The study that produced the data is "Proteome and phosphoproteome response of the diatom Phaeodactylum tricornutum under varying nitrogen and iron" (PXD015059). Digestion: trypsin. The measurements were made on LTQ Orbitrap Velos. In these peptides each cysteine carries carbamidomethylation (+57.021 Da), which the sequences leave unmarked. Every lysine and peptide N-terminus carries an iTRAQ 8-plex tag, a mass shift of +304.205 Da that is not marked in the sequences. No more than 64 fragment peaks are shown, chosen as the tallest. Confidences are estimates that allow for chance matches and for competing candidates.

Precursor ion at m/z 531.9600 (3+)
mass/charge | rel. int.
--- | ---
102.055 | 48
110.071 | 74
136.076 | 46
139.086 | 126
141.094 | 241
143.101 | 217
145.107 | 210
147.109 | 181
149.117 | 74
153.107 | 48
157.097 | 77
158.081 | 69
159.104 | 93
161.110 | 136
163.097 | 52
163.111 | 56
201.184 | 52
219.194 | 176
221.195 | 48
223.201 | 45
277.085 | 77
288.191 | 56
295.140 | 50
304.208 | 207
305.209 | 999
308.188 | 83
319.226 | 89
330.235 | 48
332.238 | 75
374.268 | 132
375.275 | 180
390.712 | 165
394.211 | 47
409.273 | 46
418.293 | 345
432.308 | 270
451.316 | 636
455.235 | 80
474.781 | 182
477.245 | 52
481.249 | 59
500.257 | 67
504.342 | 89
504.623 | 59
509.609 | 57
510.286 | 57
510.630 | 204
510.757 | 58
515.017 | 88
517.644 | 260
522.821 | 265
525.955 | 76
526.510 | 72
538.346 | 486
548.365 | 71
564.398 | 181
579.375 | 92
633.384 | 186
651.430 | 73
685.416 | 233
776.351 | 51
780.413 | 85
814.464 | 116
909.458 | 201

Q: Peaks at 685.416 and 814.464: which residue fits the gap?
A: That is a gap of 129.048, so it matches glutamate (E) (residue mass 129.043).

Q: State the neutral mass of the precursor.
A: 1592.858 Da [(m/z − 1.00728) × 3].

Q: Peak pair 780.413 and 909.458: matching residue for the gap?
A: Taking the difference yields 129.045, in agreement with glutamate (E), residue mass 129.043.

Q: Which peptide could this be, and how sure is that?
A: LSQM(ox)EFSK
Confidence: 0.99
Close rivals: nothing close

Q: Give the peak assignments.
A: 451.316 y1 | 538.346 y2 | 685.416 y3 | 814.464 y4 | 481.249 y5++ | 418.293 b1 | 633.384 b3 | 780.413 b4 | 909.458 b5 | 510.630 precursor-CH4SO+++ | 525.955 precursor-H2O+++ | 102.055 immonium E | 305.209 tag ion

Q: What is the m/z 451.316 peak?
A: You are looking at y1 at m/z 451.316, which corresponds to the last residue (K), charge 1+.